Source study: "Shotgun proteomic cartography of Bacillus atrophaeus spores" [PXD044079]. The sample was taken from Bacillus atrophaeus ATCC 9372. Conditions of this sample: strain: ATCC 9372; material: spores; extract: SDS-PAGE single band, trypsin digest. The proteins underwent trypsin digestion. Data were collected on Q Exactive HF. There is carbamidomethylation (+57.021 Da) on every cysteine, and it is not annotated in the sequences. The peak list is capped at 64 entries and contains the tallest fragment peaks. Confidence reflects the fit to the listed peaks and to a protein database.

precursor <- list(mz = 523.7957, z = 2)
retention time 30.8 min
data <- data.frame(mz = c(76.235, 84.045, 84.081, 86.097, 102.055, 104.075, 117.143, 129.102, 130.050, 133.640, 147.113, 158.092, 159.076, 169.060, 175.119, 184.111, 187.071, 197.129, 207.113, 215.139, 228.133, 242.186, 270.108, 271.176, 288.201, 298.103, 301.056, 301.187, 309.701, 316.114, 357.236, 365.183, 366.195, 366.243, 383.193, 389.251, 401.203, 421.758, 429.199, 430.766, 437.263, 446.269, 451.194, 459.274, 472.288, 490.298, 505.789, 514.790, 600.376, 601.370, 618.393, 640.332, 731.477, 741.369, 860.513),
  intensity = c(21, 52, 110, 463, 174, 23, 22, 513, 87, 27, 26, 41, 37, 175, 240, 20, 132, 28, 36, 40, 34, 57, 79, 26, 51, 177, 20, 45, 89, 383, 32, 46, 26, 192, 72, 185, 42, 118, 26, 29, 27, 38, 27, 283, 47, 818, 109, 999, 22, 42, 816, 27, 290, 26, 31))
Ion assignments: y1 +R = 175.119 | y2 +L = 288.201 | y3 +T = 389.251 | y4 +T = 490.298 | y5 +K = 618.393 | y5++ = 309.701 | y6 +I = 731.477 | y6++ = 366.243 | y7 +E = 860.513 | y7++ = 430.766 | y8++ +G = 459.274 | b2 +EG = 187.071 | b3 +E = 316.114 | b4 +I = 429.199 | y1-NH3 = 158.092 | y2-NH3 = 271.176 | y4-H2O = 472.288 | y5-NH3 = 601.370 | y5-NH3++ = 301.187 | y6-H2O++ = 357.236 | y7-H2O++ = 421.758 | b2-H2O = 169.060 | b3-H2O = 298.103 | b6-H2O = 640.332 | a1 = 102.055 | a2 = 159.076 | a4 = 401.203 | prec-H2O++ = 514.790 | internal TL-H2O = 197.129 | internal TL = 215.139 | internal IK = 242.186 | imm. E-H2O = 84.045 | imm. K-NH3 = 84.081 | imm. L/I = 86.097
Hits:
  EGEIKTTLR, probability 0.99
Elemental formula: C44H79N13O16 | Calculated mass: 1045.5768 Da | Explained intensity: 83% | Bond coverage: 8 of 8